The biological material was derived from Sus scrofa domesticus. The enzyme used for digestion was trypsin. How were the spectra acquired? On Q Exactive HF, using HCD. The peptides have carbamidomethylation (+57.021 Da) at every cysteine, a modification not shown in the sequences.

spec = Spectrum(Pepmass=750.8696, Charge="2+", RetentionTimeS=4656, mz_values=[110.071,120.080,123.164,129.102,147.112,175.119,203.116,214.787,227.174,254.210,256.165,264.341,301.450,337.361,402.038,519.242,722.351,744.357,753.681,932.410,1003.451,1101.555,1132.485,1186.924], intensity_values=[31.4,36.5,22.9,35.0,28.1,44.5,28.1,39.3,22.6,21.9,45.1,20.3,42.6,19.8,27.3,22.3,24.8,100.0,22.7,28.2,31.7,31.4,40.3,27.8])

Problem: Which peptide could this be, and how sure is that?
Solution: AALIEAGMPQGAEDK 99%

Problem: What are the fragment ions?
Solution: 147.11 y1; 519.24 y5; 744.36 y7; 932.41 y9; 1003.45 y10; 1132.49 y11; 256.17 b3; 129.10 y1-18

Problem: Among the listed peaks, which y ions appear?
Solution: y1, y5, y7, y9, y10 and y11.